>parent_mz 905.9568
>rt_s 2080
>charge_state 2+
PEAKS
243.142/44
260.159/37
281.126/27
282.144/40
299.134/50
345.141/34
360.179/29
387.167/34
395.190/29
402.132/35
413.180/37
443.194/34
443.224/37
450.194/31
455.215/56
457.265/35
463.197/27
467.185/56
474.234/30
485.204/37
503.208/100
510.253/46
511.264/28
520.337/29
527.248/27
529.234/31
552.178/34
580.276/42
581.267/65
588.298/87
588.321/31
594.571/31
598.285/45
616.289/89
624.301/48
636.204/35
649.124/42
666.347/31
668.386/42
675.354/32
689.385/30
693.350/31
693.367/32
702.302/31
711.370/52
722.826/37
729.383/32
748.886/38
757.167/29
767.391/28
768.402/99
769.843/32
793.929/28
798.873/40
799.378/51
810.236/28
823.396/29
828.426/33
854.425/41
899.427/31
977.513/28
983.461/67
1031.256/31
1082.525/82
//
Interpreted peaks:
510.253  y4
666.347  y6 +GV
767.391  y7 +T
854.425  y8 +S
983.461  y9 +E
1082.525  y10 +V
503.208  b6
616.289  b7 +I
729.383  b8 +I
299.134  b4-H2O
485.204  b6-H2O
598.285  b7-H2O
711.370  b8-H2O
588.298  a7
345.141  TGAD internal
ID: ASTGADIIVESTGVFTDK 0.90
Chemical formula: C78H127N19O30 | Monoisotopic mass: 1809.8996 Da | Error: -0.3 ppm | Precursor neutral mass: 1809.899 Da | Residues whose order the peaks leave open: A1-D6, G13-V14, F15-K18

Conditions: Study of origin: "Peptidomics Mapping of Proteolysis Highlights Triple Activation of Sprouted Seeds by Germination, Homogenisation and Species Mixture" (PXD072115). Instrument for these spectra: timsTOF Pro.